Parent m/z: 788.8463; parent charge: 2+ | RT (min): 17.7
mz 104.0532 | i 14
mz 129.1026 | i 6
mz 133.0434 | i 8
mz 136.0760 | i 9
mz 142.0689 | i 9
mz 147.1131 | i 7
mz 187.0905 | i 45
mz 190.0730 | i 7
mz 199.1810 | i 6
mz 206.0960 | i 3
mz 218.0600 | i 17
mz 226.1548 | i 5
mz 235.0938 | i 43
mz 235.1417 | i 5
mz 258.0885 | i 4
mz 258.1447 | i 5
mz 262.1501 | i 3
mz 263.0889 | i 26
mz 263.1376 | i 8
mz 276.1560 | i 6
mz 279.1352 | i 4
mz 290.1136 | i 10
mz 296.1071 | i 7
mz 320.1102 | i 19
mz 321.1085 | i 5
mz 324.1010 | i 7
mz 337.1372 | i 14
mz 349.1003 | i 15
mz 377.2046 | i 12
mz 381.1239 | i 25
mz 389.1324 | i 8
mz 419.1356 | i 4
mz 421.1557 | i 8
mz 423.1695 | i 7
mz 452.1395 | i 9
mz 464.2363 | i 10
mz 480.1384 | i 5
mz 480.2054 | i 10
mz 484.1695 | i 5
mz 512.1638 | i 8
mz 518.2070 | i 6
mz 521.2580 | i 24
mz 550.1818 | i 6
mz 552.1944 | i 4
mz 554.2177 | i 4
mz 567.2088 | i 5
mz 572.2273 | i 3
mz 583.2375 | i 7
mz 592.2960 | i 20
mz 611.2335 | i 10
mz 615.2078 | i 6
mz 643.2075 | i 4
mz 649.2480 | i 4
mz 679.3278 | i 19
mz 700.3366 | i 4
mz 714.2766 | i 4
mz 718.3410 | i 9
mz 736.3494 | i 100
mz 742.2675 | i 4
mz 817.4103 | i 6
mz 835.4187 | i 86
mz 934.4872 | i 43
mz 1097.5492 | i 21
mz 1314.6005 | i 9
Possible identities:
1. MMGC(cam)YVVGSAGSTEK (0.99)
Monoisotopic mass: 1575.6731 Da
Precursor mass error: +3.1 ppm
Bonds covered: 13 of 14
Ion assignments:
mz 104.0532 | i 14 | assignment Imm-M
mz 129.1026 | i 6 | assignment y1-H2O
mz 133.0434 | i 8 | assignment Imm-C(cam)
mz 136.0760 | i 9 | assignment Imm-Y
mz 142.0689 | i 9 | assignment ?
mz 147.1131 | i 7 | assignment y1
mz 187.0905 | i 45 | assignment ?
mz 190.0730 | i 7 | assignment ?
mz 199.1810 | i 6 | assignment ?
mz 206.0960 | i 3 | assignment ?
mz 218.0600 | i 17 | assignment int. GC(cam)
mz 226.1548 | i 5 | assignment ?
mz 235.0938 | i 43 | assignment a2
mz 235.1417 | i 5 | assignment ?
mz 258.0885 | i 4 | assignment ?
mz 258.1447 | i 5 | assignment y2-H2O
mz 262.1501 | i 3 | assignment ?
mz 263.0889 | i 26 | assignment b2
mz 263.1376 | i 8 | assignment int. YV
mz 276.1560 | i 6 | assignment y2
mz 279.1352 | i 4 | assignment ?
mz 290.1136 | i 10 | assignment ?
mz 296.1071 | i 7 | assignment int. C(cam)Y-CO
mz 320.1102 | i 19 | assignment b3
mz 321.1085 | i 5 | assignment ?
mz 324.1010 | i 7 | assignment int. C(cam)Y
mz 337.1372 | i 14 | assignment ?
mz 349.1003 | i 15 | assignment int. MGC(cam)
mz 377.2046 | i 12 | assignment y3
mz 381.1239 | i 25 | assignment int. GC(cam)Y
mz 389.1324 | i 8 | assignment ?
mz 419.1356 | i 4 | assignment ?
mz 421.1557 | i 8 | assignment ?
mz 423.1695 | i 7 | assignment int. C(cam)YV
mz 452.1395 | i 9 | assignment ?
mz 464.2363 | i 10 | assignment y4
mz 480.1384 | i 5 | assignment b4
mz 480.2054 | i 10 | assignment ?
mz 484.1695 | i 5 | assignment ?
mz 512.1638 | i 8 | assignment int. MGC(cam)Y
mz 518.2070 | i 6 | assignment ?
mz 521.2580 | i 24 | assignment y5
mz 550.1818 | i 6 | assignment ?
mz 552.1944 | i 4 | assignment ?
mz 554.2177 | i 4 | assignment ?
mz 567.2088 | i 5 | assignment ?
mz 572.2273 | i 3 | assignment ?
mz 583.2375 | i 7 | assignment ?
mz 592.2960 | i 20 | assignment y6
mz 611.2335 | i 10 | assignment ?
mz 615.2078 | i 6 | assignment a5
mz 643.2075 | i 4 | assignment b5
mz 649.2480 | i 4 | assignment ?
mz 679.3278 | i 19 | assignment y7
mz 700.3366 | i 4 | assignment ?
mz 714.2766 | i 4 | assignment a6
mz 718.3410 | i 9 | assignment y8-H2O
mz 736.3494 | i 100 | assignment y8
mz 742.2675 | i 4 | assignment b6
mz 817.4103 | i 6 | assignment y9-H2O
mz 835.4187 | i 86 | assignment y9
mz 934.4872 | i 43 | assignment y10
mz 1097.5492 | i 21 | assignment y11
mz 1314.6005 | i 9 | assignment y13

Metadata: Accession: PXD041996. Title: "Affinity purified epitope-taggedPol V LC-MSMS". Sampled organism(s): Arabidopsis thaliana. The sample was digested using trypsin. Spectra were acquired by HCD fragmentation; the instrument was Q Exactive.